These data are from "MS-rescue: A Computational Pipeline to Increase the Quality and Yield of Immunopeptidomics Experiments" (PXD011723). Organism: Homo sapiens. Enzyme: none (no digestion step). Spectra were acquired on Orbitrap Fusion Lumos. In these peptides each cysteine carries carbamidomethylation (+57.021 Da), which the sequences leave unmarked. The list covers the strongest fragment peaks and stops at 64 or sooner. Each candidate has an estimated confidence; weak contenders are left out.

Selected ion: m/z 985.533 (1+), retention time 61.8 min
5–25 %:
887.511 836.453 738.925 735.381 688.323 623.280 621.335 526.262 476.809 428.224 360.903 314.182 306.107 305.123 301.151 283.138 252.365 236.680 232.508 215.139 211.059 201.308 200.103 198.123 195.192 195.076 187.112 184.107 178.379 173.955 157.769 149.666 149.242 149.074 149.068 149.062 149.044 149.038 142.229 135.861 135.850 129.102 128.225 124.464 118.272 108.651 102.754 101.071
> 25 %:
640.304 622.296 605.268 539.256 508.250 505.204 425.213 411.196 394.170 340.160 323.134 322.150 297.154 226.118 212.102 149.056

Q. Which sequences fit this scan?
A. NPQAQTITL
Conf.: very strong, 99%

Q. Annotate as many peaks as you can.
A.
101.071,imm. Q
184.107,a2
212.102,b2
215.139,y2-H2O
283.138,internal AQT-H2O
297.154,internal PQA
301.151,internal AQT
340.160,b3
394.170,b4-NH3
411.196,b4
425.213,internal PQAQ
526.262,internal PQAQT
539.256,b5
622.296,b6-H2O
623.280,b6-NH3
640.304,b6
735.381,b7-H2O